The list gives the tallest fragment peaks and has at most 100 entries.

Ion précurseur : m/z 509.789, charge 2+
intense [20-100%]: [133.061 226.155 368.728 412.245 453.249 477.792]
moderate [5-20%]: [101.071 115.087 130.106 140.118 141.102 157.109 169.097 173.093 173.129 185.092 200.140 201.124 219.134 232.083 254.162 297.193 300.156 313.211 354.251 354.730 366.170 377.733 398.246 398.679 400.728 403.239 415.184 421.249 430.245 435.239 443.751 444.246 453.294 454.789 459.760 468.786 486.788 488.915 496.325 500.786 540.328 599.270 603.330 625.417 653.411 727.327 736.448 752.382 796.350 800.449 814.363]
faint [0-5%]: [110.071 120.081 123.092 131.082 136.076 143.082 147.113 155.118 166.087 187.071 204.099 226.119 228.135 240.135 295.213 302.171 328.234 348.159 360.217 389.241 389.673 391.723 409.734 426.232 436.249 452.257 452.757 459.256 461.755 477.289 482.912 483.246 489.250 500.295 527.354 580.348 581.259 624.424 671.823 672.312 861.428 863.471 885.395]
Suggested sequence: RPAKSLM[+15.9949]SI (confidence 0.90)
Elemental formula: C43H79N13O13S | Cleavages seen: 6 of 8 | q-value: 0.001 | Protein: Angiomotin (AMOT, Q4VCS5) | Location: 783-791 | Organism: Homo sapiens
Annotated peaks: y2-H2O at 201.12 | y2 at 219.13 | b2 at 254.16 | y3-CH4SO at 302.17 | y3-H2O at 348.16 | y3 at 366.17 | b7-H2O 2+ at 391.72 | b7 2+ at 400.73 | b8-H2O 2+ at 435.24 | b8 2+ at 444.25 | b4 at 453.29 | p-CH4SO 2+ at 477.79 | p-H2O 2+ at 500.79 | b5 at 540.33 | a6 at 625.42 | b6 at 653.41 | b7-CH4SO at 736.45 | b7 at 800.45

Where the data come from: Derived from Homo sapiens. Experimental condition: clinical group: metastatic ovarian cancer; extract: HLA class I immunopeptidome. Digestion protocol: none (no protease). Fragmentation: HCD; instrument: Orbitrap Eclipse.